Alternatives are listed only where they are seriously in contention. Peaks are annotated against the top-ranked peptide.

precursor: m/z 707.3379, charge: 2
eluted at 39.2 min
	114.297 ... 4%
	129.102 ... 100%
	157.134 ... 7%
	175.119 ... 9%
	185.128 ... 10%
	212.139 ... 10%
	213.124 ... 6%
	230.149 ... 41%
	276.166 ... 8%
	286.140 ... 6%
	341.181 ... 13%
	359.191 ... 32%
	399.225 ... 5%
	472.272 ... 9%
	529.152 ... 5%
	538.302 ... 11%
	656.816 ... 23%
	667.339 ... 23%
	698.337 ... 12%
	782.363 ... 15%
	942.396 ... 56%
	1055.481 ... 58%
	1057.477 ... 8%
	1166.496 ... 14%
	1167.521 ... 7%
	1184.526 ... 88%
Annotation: 175.119 -> y1 +R; 276.166 -> y2 +T; 538.302 -> y4 +YV; 667.339 -> y5 +E; 782.363 -> y6 +D; 942.396 -> y7 +C[Carbamidomethyl]; 1055.481 -> y8 +L; 1184.526 -> y9 +E; 656.816 -> y10(2+) +K; 230.149 -> b2 +TK; 359.191 -> b3 +E; 472.272 -> b4 +L; 1166.496 -> y9-H2O; 212.139 -> b2-H2O; 213.124 -> b2-NH3; 341.181 -> b3-H2O; 698.337 -> precursor-H2O(2+)
Candidate: TKELC[Carbamidomethyl]DEYVTR (very strong, 99%)
Mods: carbamidomethylation on C5
Chemical formula: C59H96N16O22S
Calculated mass: 1412.6606 Da
Error: +0.5 ppm
Intensity explained: 74%
Cleavages seen: 9 of 10
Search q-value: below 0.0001
Observed mass: 1412.661 Da
Residues the ladder does not order: Y8-V9

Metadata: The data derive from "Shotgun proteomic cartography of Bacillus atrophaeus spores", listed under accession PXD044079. The sample was prepared from Bacillus atrophaeus ATCC 9372. Sample conditions: strain: ATCC 9372; material: spores; extract: SDS-PAGE single band, trypsin digest. Proteins were cut into peptides with trypsin. MS/MS acquired on Q Exactive HF.